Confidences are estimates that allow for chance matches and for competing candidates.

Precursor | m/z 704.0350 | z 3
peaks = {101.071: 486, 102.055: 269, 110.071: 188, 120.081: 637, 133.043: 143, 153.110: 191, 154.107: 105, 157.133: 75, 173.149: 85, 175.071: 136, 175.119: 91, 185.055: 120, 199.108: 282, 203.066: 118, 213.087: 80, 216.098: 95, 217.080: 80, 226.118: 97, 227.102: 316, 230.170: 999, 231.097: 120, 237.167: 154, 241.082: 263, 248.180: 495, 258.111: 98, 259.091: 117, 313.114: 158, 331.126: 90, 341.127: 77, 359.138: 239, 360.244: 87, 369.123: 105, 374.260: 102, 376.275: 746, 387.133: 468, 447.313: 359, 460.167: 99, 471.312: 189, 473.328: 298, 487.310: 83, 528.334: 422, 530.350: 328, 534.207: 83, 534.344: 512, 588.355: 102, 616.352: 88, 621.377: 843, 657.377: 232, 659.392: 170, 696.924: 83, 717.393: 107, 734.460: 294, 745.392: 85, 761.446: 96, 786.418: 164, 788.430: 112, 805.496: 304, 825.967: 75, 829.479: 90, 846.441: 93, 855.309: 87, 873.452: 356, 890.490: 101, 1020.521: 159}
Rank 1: DSQEEEK(+229.16)TEALSSAK(+229.16)
Posterior probability: 0.99
PTMs: a TMT 6/10/11-plex tag on K7 and a TMT 6/10/11-plex tag on K15 | Chemical formula: C82[13C]8H150N20[15N]2O35 | Calculated mass: 2109.0843 Da | Explained intensity: 46% | Cleavages seen: 11 of 14 | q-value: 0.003 | Protein's organism: Canis lupus
Interpreted peaks: immonium Q = 101.07, immonium E = 102.06, a2 = 175.07, b2-H2O = 185.06, b2 = 203.07, tag ion = 230.17, b3-H2O = 313.11, b3 = 331.13, y1 = 376.28, y2 = 447.31, b4 = 460.17, y3 = 534.34, EK(+229.16)T internal = 588.36, EEK(+229.16) internal = 616.35, y4 = 621.38, K(+229.16)TEA internal = 659.39, y9^2+ = 696.92, EEK(+229.16)T internal = 717.39, y5 = 734.46, EEEK(+229.16) internal = 745.39, y10^2+ = 761.45, y6 = 805.50, y11^2+ = 825.97, y12^2+ = 890.49

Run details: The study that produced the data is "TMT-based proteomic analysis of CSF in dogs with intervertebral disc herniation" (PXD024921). Species sampled: Canis lupus familiaris. Sample details: material: cerebrospinal fluid; multiplexed groups: intervertebral disc herniation and healthy control, with pooled internal standard. The protein sample was treated with trypsin for digestion. The instrument in this experiment was Q Exactive Plus.